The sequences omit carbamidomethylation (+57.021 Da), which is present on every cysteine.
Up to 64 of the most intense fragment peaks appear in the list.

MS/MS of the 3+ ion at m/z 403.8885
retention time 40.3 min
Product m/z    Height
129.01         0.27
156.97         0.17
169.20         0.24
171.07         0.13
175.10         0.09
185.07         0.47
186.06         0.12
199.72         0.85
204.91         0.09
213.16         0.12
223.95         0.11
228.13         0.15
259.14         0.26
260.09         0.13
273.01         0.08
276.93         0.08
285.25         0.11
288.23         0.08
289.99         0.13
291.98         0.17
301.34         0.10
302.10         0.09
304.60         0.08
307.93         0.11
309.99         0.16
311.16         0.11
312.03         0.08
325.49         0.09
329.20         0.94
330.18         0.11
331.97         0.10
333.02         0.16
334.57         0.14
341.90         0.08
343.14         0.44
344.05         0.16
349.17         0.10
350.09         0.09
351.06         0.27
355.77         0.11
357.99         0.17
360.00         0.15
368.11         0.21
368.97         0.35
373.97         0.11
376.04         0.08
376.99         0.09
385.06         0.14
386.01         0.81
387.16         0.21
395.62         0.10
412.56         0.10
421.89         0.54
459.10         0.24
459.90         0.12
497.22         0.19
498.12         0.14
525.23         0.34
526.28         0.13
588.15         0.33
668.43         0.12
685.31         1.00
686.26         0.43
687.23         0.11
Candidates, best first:
1) RATPVPEHFR (prob. 0.99)
Explained intensity: 33% | Source protein: Homeobox protein Rhox5 (Rhox5, P52651) | Organism: Mus musculus | Neutral mass: 1208.644 Da | Order not shown by the fragments: R1-A2, P4-V5, H8-F9
Assigned peaks: a1 (129.01); y1 (175.10); b2 (228.13); b3 (329.20); y5 2+ (343.14); b7 2+ (376.04); y3 (459.10); b5 (525.23); b5 isotope (526.28); y4 (588.15); y5 (685.31); y5 isotope (686.26)

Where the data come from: organism=Mus musculus. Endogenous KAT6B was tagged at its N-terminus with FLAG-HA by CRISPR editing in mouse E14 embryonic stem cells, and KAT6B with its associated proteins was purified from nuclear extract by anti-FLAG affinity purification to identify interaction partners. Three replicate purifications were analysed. The protein sample was treated with trypsin for digestion. Fragmentation: HCD; instrument: Orbitrap Fusion Lumos. Low-resolution MS/MS; allow 0.5 m/z on fragment masses.